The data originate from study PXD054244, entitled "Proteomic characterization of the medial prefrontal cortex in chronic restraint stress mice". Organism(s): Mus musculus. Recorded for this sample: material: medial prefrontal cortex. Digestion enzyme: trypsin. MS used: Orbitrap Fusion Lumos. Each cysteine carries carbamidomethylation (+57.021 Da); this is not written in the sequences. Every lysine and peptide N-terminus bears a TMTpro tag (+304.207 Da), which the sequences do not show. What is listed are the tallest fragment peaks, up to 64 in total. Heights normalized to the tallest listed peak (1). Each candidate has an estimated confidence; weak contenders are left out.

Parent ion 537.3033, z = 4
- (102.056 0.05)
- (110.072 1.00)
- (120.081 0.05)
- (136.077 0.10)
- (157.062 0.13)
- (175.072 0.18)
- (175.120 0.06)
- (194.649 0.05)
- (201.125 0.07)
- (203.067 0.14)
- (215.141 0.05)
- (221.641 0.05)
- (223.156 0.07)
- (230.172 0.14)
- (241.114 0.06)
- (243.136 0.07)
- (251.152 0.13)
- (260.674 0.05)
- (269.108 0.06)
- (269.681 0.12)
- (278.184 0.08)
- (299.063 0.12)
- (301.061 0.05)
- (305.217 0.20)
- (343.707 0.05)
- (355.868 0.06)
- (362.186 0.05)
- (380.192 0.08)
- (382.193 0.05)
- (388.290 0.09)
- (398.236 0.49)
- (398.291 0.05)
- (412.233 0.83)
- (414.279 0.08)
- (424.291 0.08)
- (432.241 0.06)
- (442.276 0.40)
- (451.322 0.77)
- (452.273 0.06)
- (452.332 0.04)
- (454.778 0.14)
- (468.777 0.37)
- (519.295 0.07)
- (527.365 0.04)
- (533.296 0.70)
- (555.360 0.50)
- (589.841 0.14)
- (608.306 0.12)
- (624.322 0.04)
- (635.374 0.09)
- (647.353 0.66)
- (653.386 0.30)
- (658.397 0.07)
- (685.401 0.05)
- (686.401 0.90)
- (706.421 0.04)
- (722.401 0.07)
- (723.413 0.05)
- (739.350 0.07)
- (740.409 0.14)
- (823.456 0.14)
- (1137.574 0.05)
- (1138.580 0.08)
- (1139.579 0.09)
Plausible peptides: {"HLMHLELDISDSK": 0.99}
Molecular formula: C82[13C]14H158N20[15N]4O28S; Mass error: +4.3 ppm; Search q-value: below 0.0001; Protein: NADPH--cytochrome P450 reductase (Por, P37040); Location: 299-311; Protein's organism: Mus musculus; Precursor neutral mass: 2145.184 Da; Stretches of unproven order: none
Fragment matches: 102.056: imm(E), 110.072: imm(H), 175.072: internal SD-CO, 201.125: internal IS, 203.067: internal SD, 215.141: internal LE-CO, 221.641: b1^2+, 223.156: internal HL-CO, 241.114: internal MH-CO, 243.136: internal LE, 251.152: internal HL, 260.674: y2-H2O^2+, 269.108: internal MH, 269.681: y2^2+, 278.184: b2^2+, 305.217: whole tag, 343.707: b3^2+, 355.868: b6^3+, 362.186: internal HLE-H2O, 380.192: internal HLE, 382.193: internal LMH, 412.233: b4^2+, 414.279: a1, 442.276: b1, 451.322: y1, 468.777: b5^2+, 527.365: a2, 533.296: b6^2+, 555.360: b2, 589.841: b7^2+, 635.374: y3-H2O, 647.353: b8^2+, 653.386: y3, 686.401: b3, 722.401: y4-H2O, 740.409: y4, 823.456: b4